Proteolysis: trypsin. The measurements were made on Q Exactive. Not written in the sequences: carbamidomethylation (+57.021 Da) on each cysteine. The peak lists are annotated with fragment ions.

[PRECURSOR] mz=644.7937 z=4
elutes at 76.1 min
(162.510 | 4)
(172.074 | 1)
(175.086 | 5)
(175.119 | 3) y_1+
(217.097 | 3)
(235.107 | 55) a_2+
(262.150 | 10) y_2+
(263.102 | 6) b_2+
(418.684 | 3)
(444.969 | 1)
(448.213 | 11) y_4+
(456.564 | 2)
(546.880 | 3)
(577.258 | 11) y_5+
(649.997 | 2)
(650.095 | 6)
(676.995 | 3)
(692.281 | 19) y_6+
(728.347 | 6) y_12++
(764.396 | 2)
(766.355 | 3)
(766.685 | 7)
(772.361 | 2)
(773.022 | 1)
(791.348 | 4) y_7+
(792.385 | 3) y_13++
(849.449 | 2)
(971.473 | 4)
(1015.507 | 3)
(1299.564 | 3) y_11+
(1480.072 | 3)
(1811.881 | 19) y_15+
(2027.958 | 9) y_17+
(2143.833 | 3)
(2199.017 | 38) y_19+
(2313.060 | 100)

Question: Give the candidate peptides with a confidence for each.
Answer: {"DFDGNSEDLKRPYFTVDEGESR": "high, 99%"}

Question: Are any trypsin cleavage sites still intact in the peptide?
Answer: The missed-cleavage count is 1, with no cut after K10.

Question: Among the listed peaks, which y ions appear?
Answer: y1, y2, y4, y5, y6, y7, y11, y12, y13, y15, y17 and y19.

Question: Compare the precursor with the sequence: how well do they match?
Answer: Expected m/z 644.7938; deviation -0.2 ppm.

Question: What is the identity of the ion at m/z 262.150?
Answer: m/z: 262.150 | Ion: y_2+ | Description: the last 2 residues (SR), charge 1+